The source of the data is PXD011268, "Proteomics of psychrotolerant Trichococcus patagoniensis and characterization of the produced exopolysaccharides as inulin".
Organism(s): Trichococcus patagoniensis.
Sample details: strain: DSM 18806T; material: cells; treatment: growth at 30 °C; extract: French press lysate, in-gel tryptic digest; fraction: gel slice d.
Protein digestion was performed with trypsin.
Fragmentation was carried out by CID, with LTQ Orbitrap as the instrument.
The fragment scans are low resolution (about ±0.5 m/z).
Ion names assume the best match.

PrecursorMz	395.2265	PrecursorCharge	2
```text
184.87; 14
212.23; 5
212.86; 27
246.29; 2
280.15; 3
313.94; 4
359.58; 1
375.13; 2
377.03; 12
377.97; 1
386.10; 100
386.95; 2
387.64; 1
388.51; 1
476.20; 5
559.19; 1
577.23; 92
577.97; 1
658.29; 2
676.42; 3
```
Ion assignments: [(184.87, "a2"), (212.86, "b2"), (280.15, "y5-18^2"), (313.94, "b3"), (375.13, "y3"), (386.10, "precursor-18^2"), (476.20, "y4"), (577.23, "y5"), (658.29, "y6-18"), (676.42, "y6")]
Putative IDs: {"IVTTEAR": 0.98}
Modifications: none
Elemental formula: C33H60N10O12
Monoisotopic mass: 788.4392 Da
Mass error: -1.0 ppm
Matched intensity: 90%
Bonds covered: 4 of 6
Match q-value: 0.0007
Organism: Trichococcus patagoniensis
Neutral mass: 788.438 Da